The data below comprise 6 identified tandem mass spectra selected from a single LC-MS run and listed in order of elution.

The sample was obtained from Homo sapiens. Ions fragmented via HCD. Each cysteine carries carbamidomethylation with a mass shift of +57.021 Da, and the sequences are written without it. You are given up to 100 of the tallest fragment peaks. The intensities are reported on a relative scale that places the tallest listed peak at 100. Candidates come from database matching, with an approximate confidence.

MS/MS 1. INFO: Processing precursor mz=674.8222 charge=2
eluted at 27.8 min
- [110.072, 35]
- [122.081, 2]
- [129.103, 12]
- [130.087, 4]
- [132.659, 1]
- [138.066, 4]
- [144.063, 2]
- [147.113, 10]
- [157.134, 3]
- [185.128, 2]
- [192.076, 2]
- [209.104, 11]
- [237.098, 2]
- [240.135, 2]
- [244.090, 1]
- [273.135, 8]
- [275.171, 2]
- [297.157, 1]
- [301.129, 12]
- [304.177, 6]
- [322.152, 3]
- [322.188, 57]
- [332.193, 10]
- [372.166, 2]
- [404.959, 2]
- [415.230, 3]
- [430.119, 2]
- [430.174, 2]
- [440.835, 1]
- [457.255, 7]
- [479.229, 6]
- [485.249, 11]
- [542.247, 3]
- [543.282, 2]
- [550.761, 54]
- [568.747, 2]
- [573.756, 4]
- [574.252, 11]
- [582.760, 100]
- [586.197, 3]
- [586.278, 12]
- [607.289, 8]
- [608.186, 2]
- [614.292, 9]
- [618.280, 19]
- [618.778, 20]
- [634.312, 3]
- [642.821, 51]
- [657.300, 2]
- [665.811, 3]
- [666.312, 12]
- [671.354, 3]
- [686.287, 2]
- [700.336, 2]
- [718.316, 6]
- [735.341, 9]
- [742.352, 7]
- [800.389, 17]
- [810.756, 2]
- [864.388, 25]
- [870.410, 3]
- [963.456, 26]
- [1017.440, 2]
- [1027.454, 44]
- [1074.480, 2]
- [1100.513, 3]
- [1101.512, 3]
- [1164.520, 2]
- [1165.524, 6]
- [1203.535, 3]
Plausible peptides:
* IAHYEQQM(ox)GQK, almost certain, 99%
Matched intensity: 92%; Bond coverage: 10 of 10; Residues whose order the peaks leave open: none
Peak assignments:
y9^2: 582.760
b3: 322.188
y9-64^2: 550.761
p-64^2: 642.821
y8: 1027.454
imm. H: 110.072
y8-64: 963.456
y7: 864.388
y10^2 M+1: 618.778
y10^2: 618.280
y7-64: 800.389
y1-18: 129.103
internal HY: 301.129
p-17^2: 666.312
y10-64^2: 586.278
y9-17^2: 574.252
internal AH: 209.104
b4: 485.249
y1: 147.113
y3: 332.193
y6: 735.341
b5: 614.292
y5: 607.289
internal HY-28: 273.135
a4: 457.255
b6: 742.352
b3-18: 304.177
y4: 479.229
y6-17: 718.316
y9-18^2: 573.756
y1-17: 130.087
a2: 157.134
b7: 870.410
y9-64 M+1: 1101.512
y4-64: 415.230
y9-64: 1100.513
p-18^2: 665.811
b8: 1017.440
y9: 1164.520
y2: 275.171
internal AHY: 372.166
b9: 1074.480
internal HYE: 430.174
b2: 185.128

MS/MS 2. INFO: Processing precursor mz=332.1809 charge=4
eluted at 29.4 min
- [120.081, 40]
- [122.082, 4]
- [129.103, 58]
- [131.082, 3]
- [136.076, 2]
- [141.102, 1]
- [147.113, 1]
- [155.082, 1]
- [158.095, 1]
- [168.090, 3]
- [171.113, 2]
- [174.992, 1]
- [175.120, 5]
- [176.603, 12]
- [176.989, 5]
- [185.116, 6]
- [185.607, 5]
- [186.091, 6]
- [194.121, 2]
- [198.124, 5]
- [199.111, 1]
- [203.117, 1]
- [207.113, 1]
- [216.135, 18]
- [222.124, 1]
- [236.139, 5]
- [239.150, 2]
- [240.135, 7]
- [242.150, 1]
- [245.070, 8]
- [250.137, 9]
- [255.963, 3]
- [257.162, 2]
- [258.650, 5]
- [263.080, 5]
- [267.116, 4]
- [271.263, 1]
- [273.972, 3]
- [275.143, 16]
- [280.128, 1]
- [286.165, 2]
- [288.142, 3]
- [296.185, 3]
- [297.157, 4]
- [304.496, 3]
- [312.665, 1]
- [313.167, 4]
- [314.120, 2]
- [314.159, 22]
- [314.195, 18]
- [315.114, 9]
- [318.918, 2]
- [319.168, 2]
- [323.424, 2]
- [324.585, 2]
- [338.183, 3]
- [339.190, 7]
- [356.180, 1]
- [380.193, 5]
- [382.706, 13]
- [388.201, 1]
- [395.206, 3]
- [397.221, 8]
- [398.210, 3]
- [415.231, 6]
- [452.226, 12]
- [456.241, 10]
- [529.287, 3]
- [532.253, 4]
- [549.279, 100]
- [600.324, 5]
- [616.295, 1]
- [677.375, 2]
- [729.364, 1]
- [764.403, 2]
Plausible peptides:
* KQGTFSKPGGYR, almost certain, 99%
Matched intensity: 53%; Bond coverage: 9 of 11; Residues whose order the peaks leave open: K1-Q2, G3-T4
Peak assignments:
y5: 549.279
imm. F: 120.081
internal SK: 216.135
y5^2: 275.143
y7^2: 382.706
y4: 452.226
y8^2: 456.241
b4-18: 397.221
y6^2: 339.190
b2-17: 240.135
b4: 415.231
internal SK-18: 198.124
y1: 175.120
b3-17: 297.157
y5-17: 532.253
y3: 395.206
y2: 338.183
y8^3: 304.496
y7: 764.403
b2: 257.162
y6: 677.375
b2-18: 239.150
imm. Y: 136.076
b4-18^2: 199.111
internal PG: 155.082
y1-17: 158.095

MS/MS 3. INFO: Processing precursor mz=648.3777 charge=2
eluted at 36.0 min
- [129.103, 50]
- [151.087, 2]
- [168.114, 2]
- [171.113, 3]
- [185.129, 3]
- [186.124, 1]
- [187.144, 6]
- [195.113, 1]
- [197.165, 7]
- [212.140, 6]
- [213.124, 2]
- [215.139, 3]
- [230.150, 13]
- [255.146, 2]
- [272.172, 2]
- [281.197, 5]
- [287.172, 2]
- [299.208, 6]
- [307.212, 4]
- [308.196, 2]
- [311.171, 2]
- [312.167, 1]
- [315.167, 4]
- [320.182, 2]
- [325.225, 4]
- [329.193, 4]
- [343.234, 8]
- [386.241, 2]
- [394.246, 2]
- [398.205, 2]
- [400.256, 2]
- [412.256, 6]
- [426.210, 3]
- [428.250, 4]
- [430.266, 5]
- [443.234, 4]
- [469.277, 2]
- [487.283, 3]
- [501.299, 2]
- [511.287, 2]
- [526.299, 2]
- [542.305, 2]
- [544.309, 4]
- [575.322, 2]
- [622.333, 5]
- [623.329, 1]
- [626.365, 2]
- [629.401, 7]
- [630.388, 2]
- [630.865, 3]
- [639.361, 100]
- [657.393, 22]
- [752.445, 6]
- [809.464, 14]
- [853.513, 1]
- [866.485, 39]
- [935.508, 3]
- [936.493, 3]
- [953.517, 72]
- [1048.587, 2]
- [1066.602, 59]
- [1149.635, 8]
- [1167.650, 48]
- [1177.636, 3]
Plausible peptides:
* KTLSGGIPVNGPR, almost certain, 99%
Matched intensity: 81%; Bond coverage: 11 of 12; Residues whose order the peaks leave open: P12-R13
Peak assignments:
y6: 639.361
y10: 953.517
y11: 1066.602
y12: 1167.650
y9: 866.485
b7: 657.393
y8: 809.464
b2: 230.150
y12-18: 1149.635
b3: 343.234
a7: 629.401
b2-18: 212.140
internal TL-28: 187.144
y7: 752.445
b4-18: 412.256
b4: 430.266
y6-17: 622.333
b6: 544.309
y3: 329.193
b3-18: 325.225
internal LSGG: 315.167
y4: 443.234
internal TL: 215.139
y10-17: 936.493
y10-18: 935.508
y4-17: 426.210
b5: 487.283
internal GI: 171.113
b2-17: 213.124
b6-18: 526.299
b5-18: 469.277
y6^2: 320.182
y2: 272.172
y2-17: 255.146
y11-18: 1048.587
y5: 542.305
y12-18^2: 575.322
internal PVN: 311.171
y3-17: 312.167
b9: 853.513

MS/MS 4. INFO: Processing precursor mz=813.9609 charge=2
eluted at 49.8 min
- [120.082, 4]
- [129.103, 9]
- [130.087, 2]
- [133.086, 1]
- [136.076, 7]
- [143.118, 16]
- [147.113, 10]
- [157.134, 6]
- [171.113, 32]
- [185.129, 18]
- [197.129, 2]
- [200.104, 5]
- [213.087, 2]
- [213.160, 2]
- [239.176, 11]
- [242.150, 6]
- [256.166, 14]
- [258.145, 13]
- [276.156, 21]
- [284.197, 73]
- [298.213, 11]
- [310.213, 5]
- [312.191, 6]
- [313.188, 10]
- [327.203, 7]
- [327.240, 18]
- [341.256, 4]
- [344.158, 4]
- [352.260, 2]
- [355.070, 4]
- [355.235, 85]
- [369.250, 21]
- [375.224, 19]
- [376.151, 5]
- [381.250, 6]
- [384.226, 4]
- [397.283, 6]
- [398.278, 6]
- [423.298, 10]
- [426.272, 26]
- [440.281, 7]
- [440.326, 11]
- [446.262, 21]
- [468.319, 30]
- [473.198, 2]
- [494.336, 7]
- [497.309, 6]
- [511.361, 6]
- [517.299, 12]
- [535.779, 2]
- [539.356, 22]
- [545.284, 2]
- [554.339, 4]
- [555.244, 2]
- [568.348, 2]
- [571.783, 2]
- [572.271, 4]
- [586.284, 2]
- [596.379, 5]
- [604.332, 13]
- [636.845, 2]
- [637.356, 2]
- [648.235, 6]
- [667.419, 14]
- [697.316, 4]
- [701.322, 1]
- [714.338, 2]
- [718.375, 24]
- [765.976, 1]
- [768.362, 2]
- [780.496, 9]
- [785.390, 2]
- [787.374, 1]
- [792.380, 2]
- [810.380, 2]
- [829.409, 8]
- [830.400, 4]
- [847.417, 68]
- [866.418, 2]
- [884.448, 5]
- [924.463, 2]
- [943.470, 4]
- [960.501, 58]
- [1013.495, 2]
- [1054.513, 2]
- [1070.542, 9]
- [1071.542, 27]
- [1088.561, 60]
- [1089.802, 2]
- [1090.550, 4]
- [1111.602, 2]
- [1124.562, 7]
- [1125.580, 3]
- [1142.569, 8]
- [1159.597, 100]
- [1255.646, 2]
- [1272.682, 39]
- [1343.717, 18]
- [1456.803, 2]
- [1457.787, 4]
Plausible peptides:
* AVLALAQIENSAAVEK, almost certain, 99%
Matched intensity: 84%; Bond coverage: 14 of 15; Residues whose order the peaks leave open: A1-V2
Peak assignments:
y11: 1159.597
b4: 355.235
b3: 284.197
y8: 847.417
y10: 1088.561
y9: 960.501
y12: 1272.682
b2: 171.113
b5: 468.319
y10-17: 1071.542
internal LAQI: 426.272
y7: 718.375
b6: 539.356
y2: 276.156
internal LALA: 369.250
y4: 446.262
y3: 375.224
a4: 327.240
y13: 1343.717
internal LA: 185.129
a2: 143.118
internal ALA: 256.166
b7: 667.419
y6: 604.332
y2-18: 258.145
y5: 517.299
internal LAL: 298.213
a5: 440.326
y1: 147.113
internal LAQ: 313.188
y10-18: 1070.542
y1-18: 129.103
b8: 780.496
y11-17: 1142.569
y8-18: 829.409
a6: 511.361
internal QI: 242.150
internal LA-28: 157.134
internal VLAL: 397.283
internal AQ: 200.104
y9-17: 943.470
internal ALAQ: 384.226
internal NSAA: 344.158
y14: 1456.803
y10-18^2: 535.779
y1-17: 130.087
internal VL: 213.160
y12^2: 636.845
y12-17: 1255.646

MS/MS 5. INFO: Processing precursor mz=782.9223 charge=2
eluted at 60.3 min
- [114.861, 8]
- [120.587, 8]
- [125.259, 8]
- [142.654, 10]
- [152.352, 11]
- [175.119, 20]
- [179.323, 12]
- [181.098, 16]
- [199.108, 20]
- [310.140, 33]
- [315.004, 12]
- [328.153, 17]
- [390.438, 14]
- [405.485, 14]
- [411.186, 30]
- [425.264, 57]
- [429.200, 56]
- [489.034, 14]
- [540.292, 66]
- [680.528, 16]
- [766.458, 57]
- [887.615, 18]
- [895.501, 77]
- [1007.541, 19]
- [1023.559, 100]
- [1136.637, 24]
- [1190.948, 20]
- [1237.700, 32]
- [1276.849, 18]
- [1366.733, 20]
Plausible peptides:
* PTETLQELLDLHR, almost certain, 99%
Matched intensity: 78%; Bond coverage: 9 of 12; Residues whose order the peaks leave open: P1-T2, L11-H12
Peak assignments:
y8: 1023.559
y7: 895.501
y4: 540.292
y3: 425.264
y6: 766.458
b4: 429.200
b3-18: 310.140
y10: 1237.700
b4-18: 411.186
y9: 1136.637
y11: 1366.733
b2: 199.108
y1: 175.119
b9-18: 1007.541
b3: 328.153
b2-18: 181.098

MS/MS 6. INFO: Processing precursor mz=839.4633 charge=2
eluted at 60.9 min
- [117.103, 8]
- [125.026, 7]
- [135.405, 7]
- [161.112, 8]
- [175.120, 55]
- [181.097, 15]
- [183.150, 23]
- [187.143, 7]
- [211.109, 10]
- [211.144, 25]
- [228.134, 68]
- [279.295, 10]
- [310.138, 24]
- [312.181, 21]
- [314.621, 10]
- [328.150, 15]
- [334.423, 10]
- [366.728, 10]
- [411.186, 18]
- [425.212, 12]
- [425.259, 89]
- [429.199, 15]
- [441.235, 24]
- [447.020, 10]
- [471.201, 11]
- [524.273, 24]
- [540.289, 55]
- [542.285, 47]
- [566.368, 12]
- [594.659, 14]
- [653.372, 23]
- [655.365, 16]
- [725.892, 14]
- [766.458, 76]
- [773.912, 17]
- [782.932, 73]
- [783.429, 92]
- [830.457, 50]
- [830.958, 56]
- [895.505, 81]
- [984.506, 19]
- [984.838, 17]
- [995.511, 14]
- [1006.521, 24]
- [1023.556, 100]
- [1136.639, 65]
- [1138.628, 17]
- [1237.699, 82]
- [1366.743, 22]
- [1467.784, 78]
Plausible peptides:
* LPTETLQELLDLHR, almost certain, 99%
Matched intensity: 81%; Bond coverage: 12 of 13; Residues whose order the peaks leave open: T3-E4
Peak assignments:
y8: 1023.556
b7: 783.429
y3: 425.259
y10: 1237.699
y7: 895.505
y12: 1467.784
y6: 766.458
y13^2: 782.932
y9: 1136.639
p-17^2: 830.958
y1: 175.120
y4: 540.289
p-18^2: 830.457
b5: 542.285
b2: 211.144
y8-17: 1006.521
b4: 441.235
internal PTE-18: 310.138
b5-18: 524.273
a2: 183.150
y5: 653.372
b12: 1366.743
y2: 312.181
y13-18^2: 773.912
b10: 1138.628
b6: 655.365
internal PTE: 328.150
internal PTET: 429.199
y12-17^2: 725.892